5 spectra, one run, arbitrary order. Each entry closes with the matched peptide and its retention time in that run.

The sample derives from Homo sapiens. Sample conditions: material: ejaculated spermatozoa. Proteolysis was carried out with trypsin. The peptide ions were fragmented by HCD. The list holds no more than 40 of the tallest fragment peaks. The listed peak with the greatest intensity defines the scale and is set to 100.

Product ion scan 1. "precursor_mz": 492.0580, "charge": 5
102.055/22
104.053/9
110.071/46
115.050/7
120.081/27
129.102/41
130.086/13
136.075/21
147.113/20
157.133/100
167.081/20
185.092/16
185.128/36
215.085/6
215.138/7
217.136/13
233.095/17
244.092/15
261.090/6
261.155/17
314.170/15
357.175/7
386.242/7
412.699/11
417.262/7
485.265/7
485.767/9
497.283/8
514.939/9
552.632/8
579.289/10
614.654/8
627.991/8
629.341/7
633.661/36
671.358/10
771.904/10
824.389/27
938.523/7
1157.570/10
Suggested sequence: AIEMLGGELGSKIPVHPN[+0.9840]DHVNK
Confidence: confident
Annotated peaks:
mz,ion
102.055,immonium E
104.053,immonium M
110.071,immonium H
115.050,internal-GG
129.102,y(1)-H2O
130.086,y(1)-NH3
147.113,y(1)
157.133,a(2)
185.128,b(2)
233.095,internal-EM-CO
244.092,internal-GGE
261.090,internal-EM
261.155,y(2)
314.170,b(3)
357.175,internal-LGGE
386.242,internal-LGSK
412.699,y(7)(2+)
497.283,y(4)
514.939,y(14)(3+)
552.632,y(15)(3+)
579.289,y(10)(2+)
614.654,y(17)(3+)
633.661,y(18)(3+)
671.358,y(19)(3+)
771.904,y(14)(2+)
824.389,y(7)
1157.570,y(10)
Recorded at 56.7 min

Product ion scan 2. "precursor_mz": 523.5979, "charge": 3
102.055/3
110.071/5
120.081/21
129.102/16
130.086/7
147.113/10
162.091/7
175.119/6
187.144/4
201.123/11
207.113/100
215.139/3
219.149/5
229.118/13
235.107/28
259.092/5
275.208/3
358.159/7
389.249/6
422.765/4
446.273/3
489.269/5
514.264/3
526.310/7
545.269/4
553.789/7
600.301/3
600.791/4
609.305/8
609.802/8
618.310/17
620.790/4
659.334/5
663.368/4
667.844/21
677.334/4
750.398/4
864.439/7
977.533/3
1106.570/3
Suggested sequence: SFVEELNSHHNKK
Confidence: confident
Annotated peaks:
mz,ion
102.055,immonium E
110.071,immonium H
120.081,immonium F
129.102,y(1)-H2O
130.086,y(1)-NH3
147.113,y(1)
201.123,internal-VE-CO
207.113,a(2)
229.118,internal-VE
235.107,b(2)
259.092,internal-EE
275.208,y(2)
358.159,internal-VEE
389.249,y(3)
489.269,y(8)(2+)
526.310,y(4)
545.269,y(9)-NH3(2+)
553.789,y(9)(2+)
609.305,y(10)-H2O(2+)
609.802,y(10)-NH3(2+)
618.310,y(10)(2+)
659.334,y(11)-NH3(2+)
663.368,y(5)
667.844,y(11)(2+)
750.398,y(6)
864.439,y(7)
977.533,y(8)
1106.570,y(9)
Recorded at 18.1 min

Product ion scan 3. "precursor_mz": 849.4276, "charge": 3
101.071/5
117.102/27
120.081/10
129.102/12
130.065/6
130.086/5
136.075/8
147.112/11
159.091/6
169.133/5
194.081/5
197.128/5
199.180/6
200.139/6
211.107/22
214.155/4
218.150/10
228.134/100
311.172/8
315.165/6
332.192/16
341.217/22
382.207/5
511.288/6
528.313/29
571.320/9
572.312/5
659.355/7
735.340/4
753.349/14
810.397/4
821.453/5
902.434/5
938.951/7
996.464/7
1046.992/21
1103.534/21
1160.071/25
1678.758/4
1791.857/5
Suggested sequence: VQILTDEQFDRLWNEMPVNAK
Confidence: confident
Annotated peaks:
mz,ion
101.071,immonium Q
120.081,immonium F
129.102,y(1)-H2O
130.086,y(1)-NH3
147.112,y(1)
159.091,immonium W
169.133,internal-PV-CO
197.128,internal-PV
200.139,a(2)
211.107,b(2)-NH3
218.150,y(2)
228.134,b(2)
311.172,internal-PVN
315.165,y(3)-NH3
332.192,y(3)
341.217,b(3)
382.207,internal-PVNA
511.288,y(5)-NH3
528.313,y(5)
659.355,y(6)
810.397,y(13)(2+)
902.434,y(8)
938.951,y(15)(2+)
996.464,y(16)(2+)
1046.992,y(17)(2+)
1103.534,y(18)(2+)
1160.071,y(19)(2+)
Recorded at 70.4 min

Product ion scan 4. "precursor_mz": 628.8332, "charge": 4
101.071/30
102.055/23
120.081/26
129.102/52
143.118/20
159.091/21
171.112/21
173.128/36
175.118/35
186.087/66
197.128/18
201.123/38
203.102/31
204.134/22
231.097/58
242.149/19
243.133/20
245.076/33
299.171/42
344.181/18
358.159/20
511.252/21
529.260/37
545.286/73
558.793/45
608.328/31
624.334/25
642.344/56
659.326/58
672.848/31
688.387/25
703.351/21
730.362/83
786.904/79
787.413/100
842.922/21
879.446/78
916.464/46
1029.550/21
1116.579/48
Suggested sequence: TELQGLIGQLDEVSLEKNPC[+57.0215]IR
Confidence: confident
Annotated peaks:
mz,ion
101.071,immonium Q
102.055,immonium E
143.118,internal-GL-CO
171.112,internal-GL
173.128,internal-SL-CO
175.118,y(1)
186.087,internal-QG
201.123,internal-SL
203.102,a(2)
231.097,b(2)
242.149,internal-LQ
243.133,internal-EL
245.076,internal-DE
299.171,internal-LQG
344.181,b(3)
358.159,internal-LDE
511.252,b(5)-H2O
529.260,b(5)
545.286,y(4)
558.793,y(9)(2+)
608.328,y(10)(2+)
642.344,b(6)
659.326,y(5)
672.848,y(11)(2+)
730.362,y(12)(2+)
786.904,y(13)(2+)
787.413,y(13)(2+) 13C
879.446,y(15)(2+)
916.464,y(7)
1029.550,y(8)
1116.579,y(9)
Recorded at 69.2 min

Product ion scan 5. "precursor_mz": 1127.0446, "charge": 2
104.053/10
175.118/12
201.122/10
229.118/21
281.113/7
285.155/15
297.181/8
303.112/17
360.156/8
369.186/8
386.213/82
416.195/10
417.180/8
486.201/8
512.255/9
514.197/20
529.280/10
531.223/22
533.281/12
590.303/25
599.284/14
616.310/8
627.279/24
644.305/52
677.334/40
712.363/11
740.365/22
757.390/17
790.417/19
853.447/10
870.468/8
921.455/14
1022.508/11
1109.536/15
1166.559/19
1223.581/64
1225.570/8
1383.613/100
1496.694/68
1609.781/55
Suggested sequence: DLMGNILLC[+57.0215]GGSTMLSGFPNR
Confidence: confident
Annotated peaks:
mz,ion
104.053,immonium M
175.118,y(1)
201.122,a(2)
229.118,b(2)
285.155,internal-GNI
303.112,internal-MGN
360.156,b(3)
369.186,y(3)-NH3
386.213,y(3)
416.195,internal-LMGN
417.180,b(4)
514.197,b(5)-NH3
531.223,b(5)
533.281,y(4)
590.303,y(5)
616.310,a(6)
627.279,b(6)-NH3
644.305,b(6)
677.334,y(6)
740.365,b(7)-NH3
757.390,b(7)
790.417,y(7)
853.447,b(8)-NH3
870.468,b(8)
921.455,y(8)
1022.508,y(9)
1109.536,y(10)
1166.559,y(11)
1223.581,y(12)
1383.613,y(13)
1496.694,y(14)
1609.781,y(15)
Recorded at 77.5 min